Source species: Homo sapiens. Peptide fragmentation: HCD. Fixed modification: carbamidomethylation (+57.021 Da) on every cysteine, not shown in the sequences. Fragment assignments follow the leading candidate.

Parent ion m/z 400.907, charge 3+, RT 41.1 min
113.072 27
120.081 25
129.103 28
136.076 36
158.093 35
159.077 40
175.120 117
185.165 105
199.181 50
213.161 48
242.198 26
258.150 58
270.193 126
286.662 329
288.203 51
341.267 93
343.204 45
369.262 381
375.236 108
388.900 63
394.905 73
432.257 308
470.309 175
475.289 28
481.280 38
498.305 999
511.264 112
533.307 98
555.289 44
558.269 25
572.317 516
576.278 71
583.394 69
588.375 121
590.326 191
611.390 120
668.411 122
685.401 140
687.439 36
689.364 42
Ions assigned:
- y1, 175.120
- y2, 288.203
- y3, 375.236
- y4, 432.257
- y5, 533.307
- y6, 590.326
- b2, 270.193
- b3, 369.262
- b4, 498.305
- b5, 611.390
- b6, 668.411
- y1-NH3, 158.093
- y5-H2O 2+, 258.150
- y6-H2O, 572.317
- y6-H2O 2+, 286.662
- y7-H2O, 685.401
- y7-H2O 2+, 343.204
- b4-NH3, 481.280
- a2, 242.198
- a3, 341.267
- a4, 470.309
- a5, 583.394
- p-H2O 3+, 394.905
- int. GT, 159.077
- int. LV-CO, 185.165
- int. LV, 213.161
Best match: RLVELGTGSLR
Certainty: 99%
Modifications: none | Formula: C51H93N17O16 | Calculated monoisotopic mass: 1199.6986 Da | Share of listed intensity explained: 86% | Bonds covered: 9 of 10 | Organism: Homo sapiens | Precursor neutral mass: 1199.699 Da